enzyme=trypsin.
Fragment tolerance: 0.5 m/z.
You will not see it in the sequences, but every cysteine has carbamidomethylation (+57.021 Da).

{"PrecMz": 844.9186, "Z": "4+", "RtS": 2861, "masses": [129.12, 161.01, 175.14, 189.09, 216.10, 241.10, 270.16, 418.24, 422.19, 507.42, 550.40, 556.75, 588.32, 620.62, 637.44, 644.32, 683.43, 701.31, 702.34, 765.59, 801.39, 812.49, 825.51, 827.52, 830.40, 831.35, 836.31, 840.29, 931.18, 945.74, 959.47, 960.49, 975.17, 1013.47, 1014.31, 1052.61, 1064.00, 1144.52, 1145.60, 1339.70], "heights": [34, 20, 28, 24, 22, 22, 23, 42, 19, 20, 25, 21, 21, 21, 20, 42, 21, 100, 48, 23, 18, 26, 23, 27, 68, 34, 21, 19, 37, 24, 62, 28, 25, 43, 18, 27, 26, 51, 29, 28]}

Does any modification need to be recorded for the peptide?
No reportable modification.

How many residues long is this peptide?
The peptide has 33 residues.

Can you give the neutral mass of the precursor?
Subtract 1.00728 from the m/z and multiply the result by 4: 3375.645 Da.

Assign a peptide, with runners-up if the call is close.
{"TSVGSRPQAEVAGVKGPGPISQEGQEEGPEGWR": 0.99}

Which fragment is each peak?
- y1, 175.14
- y3, 418.24
- y5, 644.32
- y6, 701.31
- y7, 830.40
- y8, 959.47
- y10, 1144.52
- y11^2+, 637.44
- y14^2+, 801.39
- b2, 189.09
- b6, 588.32
- b10, 1013.47
- b10^2+, 507.42
- b11^2+, 556.75
- b14, 1339.70
- b22^2+, 1052.61
- y6-H2O, 683.43
- b3-H2O, 270.16
- a2, 161.01
- y6 13C, 702.34
- y7 13C, 831.35
- y8 13C, 960.49
- b10 13C, 1014.31

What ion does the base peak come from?
m/z: 701.31 | Ion: y6 | Description: the last 6 residues (GPEGWR), charge 1+

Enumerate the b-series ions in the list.
b2, b6, b10, b11, b14 and b22.

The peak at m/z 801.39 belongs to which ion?
The signal at m/z 801.39 is annotated y14^2+: the last 14 residues (ISQEGQEEGPEGWR), charge 2+.

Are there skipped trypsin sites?
Number missed: 1, directly after K15.